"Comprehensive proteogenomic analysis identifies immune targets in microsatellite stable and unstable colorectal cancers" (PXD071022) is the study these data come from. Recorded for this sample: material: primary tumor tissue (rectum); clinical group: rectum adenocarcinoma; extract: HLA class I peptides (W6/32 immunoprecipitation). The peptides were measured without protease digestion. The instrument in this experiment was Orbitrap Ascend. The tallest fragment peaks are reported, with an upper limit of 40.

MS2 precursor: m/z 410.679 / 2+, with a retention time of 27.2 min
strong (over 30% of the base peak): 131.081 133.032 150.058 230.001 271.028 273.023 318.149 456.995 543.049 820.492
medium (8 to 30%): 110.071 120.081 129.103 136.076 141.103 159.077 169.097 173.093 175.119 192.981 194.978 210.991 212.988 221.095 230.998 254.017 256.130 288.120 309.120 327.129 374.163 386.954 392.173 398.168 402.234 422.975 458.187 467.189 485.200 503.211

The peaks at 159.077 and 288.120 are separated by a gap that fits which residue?
gap=129.043; residue=glutamate (E); residue mass=129.043

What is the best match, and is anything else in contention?
* SAEAGSPAM: firm

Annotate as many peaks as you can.
131.081: a2, 150.058: y1, 159.077: b2, 221.095: y2, 256.130: SPA internal, 288.120: b3, 318.149: y3, 398.168: b5-18, 485.200: b6-18, 503.211: b6

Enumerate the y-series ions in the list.
y1, y2 and y3.

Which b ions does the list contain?
b2, b3 and b6.

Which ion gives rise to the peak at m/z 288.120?
m/z: 288.120 | Ion: b3 | Description: the first 3 residues (SAE), charge 1+

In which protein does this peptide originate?
Dual specificity protein phosphatase 1 (DUSP1, P28562), residues 318 to 326.